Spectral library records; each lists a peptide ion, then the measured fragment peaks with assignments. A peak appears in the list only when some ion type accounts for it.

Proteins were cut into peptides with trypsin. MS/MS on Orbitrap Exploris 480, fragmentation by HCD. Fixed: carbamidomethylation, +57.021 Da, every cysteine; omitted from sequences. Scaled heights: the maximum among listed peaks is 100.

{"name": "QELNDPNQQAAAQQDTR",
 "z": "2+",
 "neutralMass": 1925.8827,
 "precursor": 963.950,
 "msms": [[175.1183,7,"y1"],[212.1022,5,"internal PN"],[228.1338,6,"internal LN"],[230.1127,7,"a2"],[258.1076,22,"b2"],[276.1658,31,"y2"],[340.1610,8,"internal PNQ"],[343.1595,7,"internal LND"],[354.1655,7,"b3-NH3"],[371.1919,13,"b3"],[391.1924,12,"y3"],[468.2156,12,"internal PNQQ"],[519.2505,20,"y4"],[582.2505,26,"b5-H2O"],[583.2373,25,"b5-NH3"],[600.2614,16,"b5"],[647.3081,27,"y5"],[655.8060,8,"y12-NH3 2+"],[664.3200,31,"y12 2+"],[718.3459,40,"y6"],[721.8324,7,"y13 2+"],[789.3829,39,"y7"],[835.3973,8,"y15 2+"],[860.4198,45,"y8"],[922.3891,9,"b8-NH3"],[954.9409,51,"precursor-H2O 2+"],[988.4791,32,"y9"],[1050.4453,7,"b9-NH3"],[1116.5360,15,"y10"],[1121.4828,8,"b10-NH3"],[1230.5786,9,"y11"],[1310.6084,11,"y12-NH3"],[1327.6327,100,"y12"],[1442.6588,21,"y13"],[1556.7037,16,"y14"],[1669.7825,6,"y15"]]}
Confidence: 99%